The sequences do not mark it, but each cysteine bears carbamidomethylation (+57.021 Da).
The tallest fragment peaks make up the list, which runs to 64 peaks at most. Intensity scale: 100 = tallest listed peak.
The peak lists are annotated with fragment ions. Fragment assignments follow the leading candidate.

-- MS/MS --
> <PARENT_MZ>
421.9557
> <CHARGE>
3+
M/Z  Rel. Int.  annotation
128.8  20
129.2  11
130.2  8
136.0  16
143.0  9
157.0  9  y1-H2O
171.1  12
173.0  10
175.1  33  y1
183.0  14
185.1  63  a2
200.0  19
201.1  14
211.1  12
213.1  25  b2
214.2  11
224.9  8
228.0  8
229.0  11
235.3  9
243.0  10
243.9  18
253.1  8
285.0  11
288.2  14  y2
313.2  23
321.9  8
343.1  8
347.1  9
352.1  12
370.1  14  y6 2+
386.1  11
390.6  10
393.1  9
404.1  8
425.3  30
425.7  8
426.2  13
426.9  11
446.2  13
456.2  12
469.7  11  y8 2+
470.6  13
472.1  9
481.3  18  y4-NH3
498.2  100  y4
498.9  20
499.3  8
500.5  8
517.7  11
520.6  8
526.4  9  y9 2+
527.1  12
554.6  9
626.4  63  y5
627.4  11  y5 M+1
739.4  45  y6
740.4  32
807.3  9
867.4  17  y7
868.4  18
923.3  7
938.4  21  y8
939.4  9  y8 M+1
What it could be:
#1 LVLAQLKPLLR (confidence 0.99)
Molecular formula: C60H110N16O13
Precursor mass error: +1.1 ppm
Intensity explained: 44%
Source protein: Sigma-70 family RNA polymerase sigma factor (Tery_3208, Q10ZJ7)
Location: 141-151
Measured neutral mass: 1262.845 Da
Stretches of unproven order: L1-V2, P8-L9

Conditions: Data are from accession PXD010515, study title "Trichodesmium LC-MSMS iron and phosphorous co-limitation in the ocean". Species sampled: Trichodesmium erythraeum IMS101. Recorded for this sample: strain: IMS101. The digest was prepared with trypsin. Instrument | Orbitrap Fusion. Fragment masses are of low resolution, good to about 0.5 m/z.